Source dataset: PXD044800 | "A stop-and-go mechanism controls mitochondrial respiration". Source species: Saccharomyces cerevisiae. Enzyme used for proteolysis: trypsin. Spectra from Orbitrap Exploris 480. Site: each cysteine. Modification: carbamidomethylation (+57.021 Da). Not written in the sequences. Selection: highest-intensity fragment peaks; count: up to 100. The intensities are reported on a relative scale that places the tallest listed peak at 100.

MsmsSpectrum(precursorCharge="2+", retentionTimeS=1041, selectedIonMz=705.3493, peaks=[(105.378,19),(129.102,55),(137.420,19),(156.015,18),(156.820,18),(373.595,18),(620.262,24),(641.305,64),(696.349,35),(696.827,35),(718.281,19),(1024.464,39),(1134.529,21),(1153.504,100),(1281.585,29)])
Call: KKEEQAQYEEK, strong, 90%
Modifications: none | Calculated monoisotopic mass: 1408.6834 Da | Precursor mass error: +0.4 ppm | Backbone bonds with an ion: 4 of 10
Fragment assignments: 129.102 y1-H2O, 641.305 y10++, 696.349 p-H2O++, 696.827 p-NH3++, 1024.464 y8, 1134.529 b9, 1153.504 y9, 1281.585 y10